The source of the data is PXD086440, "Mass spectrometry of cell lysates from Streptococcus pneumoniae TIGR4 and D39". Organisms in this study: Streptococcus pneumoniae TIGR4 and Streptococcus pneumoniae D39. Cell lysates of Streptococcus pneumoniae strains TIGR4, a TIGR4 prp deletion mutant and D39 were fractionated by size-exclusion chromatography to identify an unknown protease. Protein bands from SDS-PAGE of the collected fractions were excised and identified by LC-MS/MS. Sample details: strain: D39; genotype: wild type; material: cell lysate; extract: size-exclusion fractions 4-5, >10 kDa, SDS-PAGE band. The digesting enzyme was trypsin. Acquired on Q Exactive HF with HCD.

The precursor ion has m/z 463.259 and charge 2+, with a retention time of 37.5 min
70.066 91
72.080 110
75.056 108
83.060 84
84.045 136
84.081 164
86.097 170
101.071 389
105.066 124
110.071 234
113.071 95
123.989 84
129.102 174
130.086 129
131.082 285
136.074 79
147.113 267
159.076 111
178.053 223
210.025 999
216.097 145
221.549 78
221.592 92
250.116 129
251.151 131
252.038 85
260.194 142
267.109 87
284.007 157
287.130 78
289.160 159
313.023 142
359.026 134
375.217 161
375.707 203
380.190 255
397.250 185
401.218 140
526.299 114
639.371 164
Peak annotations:
147.11 y1 +K
260.19 y2 +L
397.25 y3 +H
526.30 y4 +E
639.37 y5 +L
159.08 b2 +AS
287.13 b3 +Q
129.10 y1-H2O
130.09 y1-NH3
375.22 y6-H2O²⁺
375.71 y6-NH3²⁺
131.08 a2
380.19 internal-LEH
84.05 E-H2O immonium
84.08 K-NH3 immonium
86.10 L/I immonium
101.07 Q immonium
110.07 H immonium
Ranking:
1. ASQLEHLK: 99%
Elemental formula: C40H68N12O13
Calculated mass: 924.5029 Da
Intensity explained: 49%
Backbone bonds with an ion: 6 of 7
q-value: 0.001
Organism: Streptococcus pneumoniae
Measured neutral mass: 924.503 Da
Order taken from the database: A1-S2